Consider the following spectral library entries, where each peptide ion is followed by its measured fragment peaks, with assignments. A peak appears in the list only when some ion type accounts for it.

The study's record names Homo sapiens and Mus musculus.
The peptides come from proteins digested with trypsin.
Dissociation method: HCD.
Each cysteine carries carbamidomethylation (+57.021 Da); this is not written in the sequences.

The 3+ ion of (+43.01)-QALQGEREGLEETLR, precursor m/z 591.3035
143.118	132	internal GL-CO
144.076	197	a1
171.113	79	internal GL
172.072	422	b1
175.119	352	y1
197.129	82	internal TL-H2O
215.140	93	internal TL
226.083	170	b2-NH3
243.107	308	b2
243.135	80	internal LE
518.288	88	y4
551.795	100	y9++
636.311	86	y11-NH3++
644.828	752	y11++
699.848	143	y12-H2O++
700.345	271	y12-NH3++
708.856	775	y12++
765.400	414	y13++
800.916	999	y14++
817.434	107	y7
Estimated probability: 90%